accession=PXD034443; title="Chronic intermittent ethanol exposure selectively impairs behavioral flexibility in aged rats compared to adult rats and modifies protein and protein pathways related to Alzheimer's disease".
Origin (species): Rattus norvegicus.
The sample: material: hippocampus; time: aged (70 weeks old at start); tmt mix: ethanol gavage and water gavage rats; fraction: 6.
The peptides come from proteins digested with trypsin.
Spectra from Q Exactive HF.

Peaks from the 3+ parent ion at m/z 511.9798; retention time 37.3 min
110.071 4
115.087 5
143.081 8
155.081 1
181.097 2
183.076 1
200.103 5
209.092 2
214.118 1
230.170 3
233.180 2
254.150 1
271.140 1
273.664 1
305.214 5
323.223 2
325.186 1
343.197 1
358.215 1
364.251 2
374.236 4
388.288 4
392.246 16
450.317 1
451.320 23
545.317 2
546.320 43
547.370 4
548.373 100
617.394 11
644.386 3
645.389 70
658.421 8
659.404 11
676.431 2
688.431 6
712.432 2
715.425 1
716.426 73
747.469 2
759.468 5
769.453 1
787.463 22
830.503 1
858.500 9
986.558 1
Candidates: {"[TMTpro]-SPGVAAAQPK[TMTpro]": "99%"}
Chemical formula: C56[13C]14H118N14[15N]4O19
Monoisotopic mass: 1532.9172 Da
Explained intensity: 92%
Bond coverage: 8 of 9
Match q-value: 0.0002
Source protein: Electrogenic aspartate/glutamate antiporter SLC25A12, mitochondrial (Slc25a12, F1LX07)
Location: 661-670
Organism: Rattus norvegicus
Measured neutral mass: 1532.918 Da
Residues the ladder does not order: P2-G3
Matched peaks: 115.087 (int(AA-CO)) | 143.081 (int(AA)) | 155.081 (int(PG)) | 200.103 (int(AQ)) | 214.118 (int(AAA)) | 254.150 (int(PGV)) | 271.140 (int(AAQ)) | 305.214 (cleaved tag) | 325.186 (int(PGVA)) | 364.251 (a1) | 374.236 (y4(2+)) | 392.246 (b1) | 451.320 (y1) | 546.320 (b3) | 548.373 (y2) | 617.394 (a4) | 645.389 (b4) | 658.421 (y3-H2O) | 659.404 (y3-NH3) | 676.431 (y3) | 688.431 (a5) | 716.426 (b5) | 747.469 (y4) | 759.468 (a6) | 769.453 (b6-H2O) | 787.463 (b6) | 830.503 (a7) | 858.500 (b7) | 986.558 (b8)